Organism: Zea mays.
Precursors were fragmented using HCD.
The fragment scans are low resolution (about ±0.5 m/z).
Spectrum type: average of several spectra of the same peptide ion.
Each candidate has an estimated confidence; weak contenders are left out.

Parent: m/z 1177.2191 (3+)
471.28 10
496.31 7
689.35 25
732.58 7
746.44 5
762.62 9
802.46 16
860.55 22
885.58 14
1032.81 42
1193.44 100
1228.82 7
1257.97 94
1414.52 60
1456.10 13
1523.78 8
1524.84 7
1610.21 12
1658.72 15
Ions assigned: 732.58 is y6, 746.44 is a7, 762.62 is y13^2+, 860.55 is y7, 885.58 is b8-18, 1193.44 is y22^2+, 1257.97 is y23^2+, 1414.52 is y26^2+, 1456.10 is b27^2+, 1523.78 is y13, 1524.84 is y13 iso1, 1610.21 is y29^2+, 1658.72 is y30^2+
Candidates: {"LTPDEM[Oxidation]AELESYAAAGEVLGDRYGDQLANTWK": "probable, 90%"}
Modified residues: oxidation on M6
Formula: C153H233N39O55S
Monoisotopic mass: 3528.6355 Da
Share of listed intensity explained: 77%
Bonds covered: 9 of 31
Residues whose order the peaks leave open: L1-T2, D4-M6, A7-L9, S11-L19, G20-D25, A28-K32